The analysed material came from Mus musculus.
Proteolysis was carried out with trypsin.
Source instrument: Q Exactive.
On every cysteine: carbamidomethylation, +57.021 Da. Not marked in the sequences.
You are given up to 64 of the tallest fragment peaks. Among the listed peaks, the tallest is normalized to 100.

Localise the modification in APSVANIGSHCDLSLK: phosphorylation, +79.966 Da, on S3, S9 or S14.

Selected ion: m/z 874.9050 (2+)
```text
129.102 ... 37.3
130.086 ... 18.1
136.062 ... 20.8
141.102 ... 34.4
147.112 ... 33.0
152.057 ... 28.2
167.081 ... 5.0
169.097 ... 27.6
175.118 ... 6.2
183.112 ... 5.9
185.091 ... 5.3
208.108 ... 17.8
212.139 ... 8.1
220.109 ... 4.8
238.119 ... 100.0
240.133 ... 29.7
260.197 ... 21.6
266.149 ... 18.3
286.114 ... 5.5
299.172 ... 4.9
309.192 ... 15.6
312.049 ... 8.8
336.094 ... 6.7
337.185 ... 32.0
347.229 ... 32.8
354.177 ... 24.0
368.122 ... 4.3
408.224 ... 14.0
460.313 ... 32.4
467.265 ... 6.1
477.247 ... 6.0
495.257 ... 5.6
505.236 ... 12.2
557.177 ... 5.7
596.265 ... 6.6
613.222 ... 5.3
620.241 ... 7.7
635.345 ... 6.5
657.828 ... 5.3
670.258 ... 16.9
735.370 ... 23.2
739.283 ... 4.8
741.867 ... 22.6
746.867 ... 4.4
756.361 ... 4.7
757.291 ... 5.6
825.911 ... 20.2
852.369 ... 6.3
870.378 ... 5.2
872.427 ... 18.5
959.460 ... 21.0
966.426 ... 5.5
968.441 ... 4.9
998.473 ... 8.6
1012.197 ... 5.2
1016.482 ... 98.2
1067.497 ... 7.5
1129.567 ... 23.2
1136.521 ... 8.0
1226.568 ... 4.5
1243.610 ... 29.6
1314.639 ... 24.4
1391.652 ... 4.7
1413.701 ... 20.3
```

So it is S3: APS[Phospho]VANIGSHCDLSLK. The evidence from y9 at 1016.482, y11 at 1243.610 and y12 at 1314.639 fits S3 and not S9. Looking at y3 at 347.229, y4 at 460.313 and y9 at 1016.482, the match is with S3, not with S14.

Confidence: confident, 99%
Fragment ions: 147.112 (y1) | 260.197 (y2) | 347.229 (y3) | 460.313 (y4) | 735.370 (y6) | 872.427 (y7) | 959.460 (y8) | 1016.482 (y9) | 1129.567 (y10) | 1243.610 (y11) | 1314.639 (y12) | 657.828 (y12(2+)) | 1413.701 (y13) | 169.097 (b2) | 336.094 (b3) | 620.241 (b6) | 129.102 (y1-18) | 130.086 (y1-17) | 998.473 (y9-18) | 741.867 (y14-98(2+)) | 238.119 (b3-98) | 337.185 (b4-98) | 408.224 (b5-98) | 635.345 (b7-98) | 596.265 (b12-98(2+)) | 141.102 (a2) | 825.911 (prec-98(2+)) | 299.172 (ANI internal)